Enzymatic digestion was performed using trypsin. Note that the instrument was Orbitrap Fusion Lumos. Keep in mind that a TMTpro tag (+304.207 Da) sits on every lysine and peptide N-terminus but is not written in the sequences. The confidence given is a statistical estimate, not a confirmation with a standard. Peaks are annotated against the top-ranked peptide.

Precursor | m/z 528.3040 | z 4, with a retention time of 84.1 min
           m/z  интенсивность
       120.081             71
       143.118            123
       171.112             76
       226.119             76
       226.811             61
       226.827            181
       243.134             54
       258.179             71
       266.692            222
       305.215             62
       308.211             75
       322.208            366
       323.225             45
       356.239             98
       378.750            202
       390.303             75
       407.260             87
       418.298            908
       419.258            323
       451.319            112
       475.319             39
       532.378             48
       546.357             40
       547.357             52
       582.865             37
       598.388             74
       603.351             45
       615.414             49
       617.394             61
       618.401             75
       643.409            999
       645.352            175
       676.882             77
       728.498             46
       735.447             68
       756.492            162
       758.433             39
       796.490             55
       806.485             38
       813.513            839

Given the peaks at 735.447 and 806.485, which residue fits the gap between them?
They sit 71.038 apart, and that matches alanine (A) (residue mass 71.037).

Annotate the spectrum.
[(451.32, "y1+"), (598.39, "y2+"), (735.45, "y3+"), (806.49, "y4+"), (603.35, "y8++"), (676.88, "y9++"), (419.26, "b1+"), (645.35, "b3+"), (758.43, "b4+"), (120.08, "imm F"), (305.22, "cleaved tag")]

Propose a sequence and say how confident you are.
- NPEIFANTLAHFK [almost certain]

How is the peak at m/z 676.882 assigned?
m/z: 676.882 | Ion: y9++ | Description: the last 9 residues (FANTLAHFK), charge 2+